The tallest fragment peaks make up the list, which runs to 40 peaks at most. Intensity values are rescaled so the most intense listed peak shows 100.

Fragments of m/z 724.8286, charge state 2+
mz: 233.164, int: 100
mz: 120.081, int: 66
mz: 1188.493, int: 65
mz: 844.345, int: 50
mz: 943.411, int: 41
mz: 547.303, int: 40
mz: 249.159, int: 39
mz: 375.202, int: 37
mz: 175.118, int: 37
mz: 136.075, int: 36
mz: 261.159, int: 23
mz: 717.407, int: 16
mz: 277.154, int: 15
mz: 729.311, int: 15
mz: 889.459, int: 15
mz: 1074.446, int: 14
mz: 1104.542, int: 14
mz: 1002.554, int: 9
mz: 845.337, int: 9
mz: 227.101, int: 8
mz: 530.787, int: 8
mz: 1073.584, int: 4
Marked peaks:
y1 175.118
y5 729.311
y6 844.345
y7 943.411
y8 1074.446
y9 1188.493
b2 261.159
b3 375.202
a2 233.164
imm(F) 120.081
imm(Y) 136.075
Rank 1: FINMVDEFYDR 0.99
PTMs: none
Intensity explained: 73%
Cleavages seen: 6 of 10
From protein: Cell division protein ZapE (zapE, Q88NA0)
Species: Pseudomonas putida
Precursor neutral mass: 1447.643 Da
Order taken from the database: F1-I2, E7-D10

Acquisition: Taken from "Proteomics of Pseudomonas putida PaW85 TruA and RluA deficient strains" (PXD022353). Species: Pseudomonas putida KT2440. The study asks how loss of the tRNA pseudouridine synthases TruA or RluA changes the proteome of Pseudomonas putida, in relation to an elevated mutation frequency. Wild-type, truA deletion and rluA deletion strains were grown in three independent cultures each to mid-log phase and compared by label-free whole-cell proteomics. Sample conditions: strain: PaW85 (KT2440 isogenic); material: whole cells; genotype: wild type; medium: M9 glucose + casamino acids; time: mid-log phase. For digestion, trypsin was used. Instrument = LTQ Orbitrap XL.